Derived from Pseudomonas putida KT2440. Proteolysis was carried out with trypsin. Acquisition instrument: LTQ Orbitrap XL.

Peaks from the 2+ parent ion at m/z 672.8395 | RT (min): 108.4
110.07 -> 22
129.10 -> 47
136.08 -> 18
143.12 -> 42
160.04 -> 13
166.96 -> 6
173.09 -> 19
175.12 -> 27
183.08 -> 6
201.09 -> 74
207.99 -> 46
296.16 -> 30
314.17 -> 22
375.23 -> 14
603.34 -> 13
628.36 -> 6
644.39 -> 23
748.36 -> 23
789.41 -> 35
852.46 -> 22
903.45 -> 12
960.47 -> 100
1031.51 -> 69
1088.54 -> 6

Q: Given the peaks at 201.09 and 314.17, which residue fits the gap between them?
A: The interval measures 113.08 and matches leucine or isoleucine (L/I), residue mass 113.08.

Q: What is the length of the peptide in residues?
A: The peptide is 13 residues long.

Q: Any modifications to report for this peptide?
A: Negative.

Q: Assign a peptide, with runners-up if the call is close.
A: EALAGNGELDLSR - 99%

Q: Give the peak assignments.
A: 175.12 y1, 375.23 y3, 603.34 y5, 789.41 y7, 903.45 y8, 960.47 y9, 1031.51 y10, 201.09 b2, 314.17 b3, 183.08 b2-H2O, 296.16 b3-H2O, 173.09 a2

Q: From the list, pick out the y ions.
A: y1, y3, y5, y7, y8, y9 and y10.